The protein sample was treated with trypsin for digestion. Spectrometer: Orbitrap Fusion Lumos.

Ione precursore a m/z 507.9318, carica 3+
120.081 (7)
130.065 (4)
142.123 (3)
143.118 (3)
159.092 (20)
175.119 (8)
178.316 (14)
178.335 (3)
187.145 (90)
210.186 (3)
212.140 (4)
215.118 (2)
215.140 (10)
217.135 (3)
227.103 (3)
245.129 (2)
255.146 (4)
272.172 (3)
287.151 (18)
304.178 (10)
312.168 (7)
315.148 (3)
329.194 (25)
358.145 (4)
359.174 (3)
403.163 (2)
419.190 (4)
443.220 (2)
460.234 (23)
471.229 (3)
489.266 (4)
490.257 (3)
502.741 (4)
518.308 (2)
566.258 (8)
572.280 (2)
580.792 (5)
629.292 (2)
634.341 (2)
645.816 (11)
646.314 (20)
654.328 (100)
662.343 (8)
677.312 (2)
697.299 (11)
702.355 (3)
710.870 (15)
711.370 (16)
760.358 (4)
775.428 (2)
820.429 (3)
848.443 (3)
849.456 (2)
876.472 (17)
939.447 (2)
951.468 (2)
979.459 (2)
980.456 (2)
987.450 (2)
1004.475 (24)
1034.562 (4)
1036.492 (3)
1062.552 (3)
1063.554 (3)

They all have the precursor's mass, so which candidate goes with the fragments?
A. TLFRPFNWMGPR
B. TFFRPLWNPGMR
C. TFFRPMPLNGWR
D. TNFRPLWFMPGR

Selected: A, TLFRPFNWMGPR. For the b and y ions, the match counts are 15 for A, 5 for B, 2 for C and 6 for D.

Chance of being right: 99%
Ions assigned: 120.081 (Imm-F) | 159.092 (Imm-W) | 175.119 (y1) | 187.145 (a2) | 215.140 (b2) | 217.135 (int PF-CO) | 245.129 (int PF) | 255.146 (y2-NH3) | 272.172 (y2) | 304.178 (int FR) | 312.168 (y3-NH3) | 315.148 (y5-NH3++) | 329.194 (y3) | 359.174 (int PFN) | 460.234 (y4) | 502.741 (y8++) | 518.308 (b4) | 572.280 (y9-NH3++) | 580.792 (y9++) | 629.292 (y5-NH3) | 645.816 (y10-NH3++) | 646.314 (y5) | 654.328 (y10++) | 702.355 (y11-NH3++) | 710.870 (y11++) | 711.370 (y11++ isotope) | 760.358 (y6) | 876.472 (b7) | 987.450 (y8-NH3) | 1004.475 (y8) | 1034.562 (a8) | 1062.552 (b8) | 1063.554 (b8 isotope)